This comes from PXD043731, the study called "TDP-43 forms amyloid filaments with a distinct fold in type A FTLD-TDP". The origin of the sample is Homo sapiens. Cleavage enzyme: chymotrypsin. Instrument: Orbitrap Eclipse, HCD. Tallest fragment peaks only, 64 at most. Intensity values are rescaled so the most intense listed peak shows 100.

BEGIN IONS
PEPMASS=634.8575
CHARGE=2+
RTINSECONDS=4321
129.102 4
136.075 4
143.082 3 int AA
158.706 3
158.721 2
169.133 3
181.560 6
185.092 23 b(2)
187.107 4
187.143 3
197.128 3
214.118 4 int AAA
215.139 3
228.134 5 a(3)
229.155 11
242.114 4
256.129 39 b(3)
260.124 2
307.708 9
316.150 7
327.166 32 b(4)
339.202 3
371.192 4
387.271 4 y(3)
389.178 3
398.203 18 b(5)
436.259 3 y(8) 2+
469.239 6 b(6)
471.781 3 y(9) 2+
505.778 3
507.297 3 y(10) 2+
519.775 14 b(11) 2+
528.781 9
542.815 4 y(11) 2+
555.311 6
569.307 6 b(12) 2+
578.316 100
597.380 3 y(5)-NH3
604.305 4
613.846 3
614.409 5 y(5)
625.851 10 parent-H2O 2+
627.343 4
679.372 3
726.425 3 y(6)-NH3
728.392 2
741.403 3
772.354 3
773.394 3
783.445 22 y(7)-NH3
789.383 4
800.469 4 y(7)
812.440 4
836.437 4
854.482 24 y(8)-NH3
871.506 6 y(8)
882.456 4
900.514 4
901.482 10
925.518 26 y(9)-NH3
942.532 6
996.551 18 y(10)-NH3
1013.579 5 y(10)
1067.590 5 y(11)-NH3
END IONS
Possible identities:
#1 [Acetyl]-AAAAAAGEARRVL - 0.99
Molecular formula: C53H93N19O17 | Calculated monoisotopic mass: 1267.6997 Da | Explained intensity: 54% | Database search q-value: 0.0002 | Protein's organism: Homo sapiens | Order not shown by the fragments: A1-A2, G7-E8, A9-R10